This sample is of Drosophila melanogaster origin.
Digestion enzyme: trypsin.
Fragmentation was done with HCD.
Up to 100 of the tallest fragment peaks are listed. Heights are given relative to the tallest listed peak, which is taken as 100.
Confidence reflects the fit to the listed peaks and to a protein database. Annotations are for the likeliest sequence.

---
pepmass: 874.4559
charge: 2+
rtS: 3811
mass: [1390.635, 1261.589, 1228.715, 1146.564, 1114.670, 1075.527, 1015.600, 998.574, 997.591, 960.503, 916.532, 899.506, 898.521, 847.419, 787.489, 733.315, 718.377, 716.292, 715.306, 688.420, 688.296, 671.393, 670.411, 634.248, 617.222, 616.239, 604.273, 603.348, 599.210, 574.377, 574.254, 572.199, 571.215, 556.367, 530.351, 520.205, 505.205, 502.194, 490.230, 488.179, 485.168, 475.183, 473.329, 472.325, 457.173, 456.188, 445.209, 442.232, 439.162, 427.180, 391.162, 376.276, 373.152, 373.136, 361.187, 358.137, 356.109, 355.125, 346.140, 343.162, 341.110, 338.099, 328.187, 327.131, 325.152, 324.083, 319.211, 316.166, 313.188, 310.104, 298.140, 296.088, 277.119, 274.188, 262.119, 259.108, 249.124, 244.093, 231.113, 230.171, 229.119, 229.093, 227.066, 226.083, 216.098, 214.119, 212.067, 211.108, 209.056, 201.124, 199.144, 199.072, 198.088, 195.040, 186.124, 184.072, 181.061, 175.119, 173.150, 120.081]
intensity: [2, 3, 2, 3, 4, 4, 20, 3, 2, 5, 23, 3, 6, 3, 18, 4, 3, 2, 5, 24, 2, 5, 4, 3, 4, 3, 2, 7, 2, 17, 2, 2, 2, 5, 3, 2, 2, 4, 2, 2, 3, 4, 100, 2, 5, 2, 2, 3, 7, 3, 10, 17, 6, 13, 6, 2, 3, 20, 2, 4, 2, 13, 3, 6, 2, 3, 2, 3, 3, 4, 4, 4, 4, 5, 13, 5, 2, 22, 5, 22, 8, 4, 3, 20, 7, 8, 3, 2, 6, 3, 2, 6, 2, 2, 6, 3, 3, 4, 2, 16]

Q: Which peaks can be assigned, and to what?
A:
120.081: imm. F
186.124: internal NV-CO
199.144: internal VV
201.124: internal VE-CO
211.108: internal VE-H2O
214.119: internal NV
216.098: a2
226.083: b2-H2O
227.066: b2-NH3
229.119: internal VE
230.171: intact tag
244.093: b2
249.124: internal EF-CO
259.108: internal EF-H2O
262.119: internal FN
277.119: internal EF
313.188: internal NVV
325.152: internal EVN-H2O
328.187: internal VVE
343.162: internal EVN
355.125: b3-H2O
356.109: b3-NH3
361.187: internal FNV
373.136: b3
373.152: internal NEF-H2O
376.276: y1
391.162: internal NEF
442.232: internal NVVE
473.329: y2
490.230: internal EFNV
502.194: b4-H2O
505.205: internal NEFN
520.205: b4
556.367: y3-H2O
574.377: y3
616.239: b5-H2O
617.222: b5-NH3
634.248: b5
670.411: y4-H2O
671.393: y4-NH3
688.420: y4
715.306: b6-H2O
716.292: b6-NH3
733.315: b6
787.489: y5
898.521: y6-H2O
899.506: y6-NH3
916.532: y6
997.591: y7-H2O
998.574: y7-NH3
1015.600: y7
1114.670: y8
1228.715: y9

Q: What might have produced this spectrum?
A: ENEFNVVEVNTPK[TMT6plex], probability 99%

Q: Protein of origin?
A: Nucleoplasmin-like protein (Nlp, Q27415), residues 45 to 57.

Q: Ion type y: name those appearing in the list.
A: y1, y2, y3, y4, y5, y6, y7, y8 and y9.

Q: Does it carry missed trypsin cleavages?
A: Missed cleavages: none.

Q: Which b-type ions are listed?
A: b2, b3, b4, b5 and b6.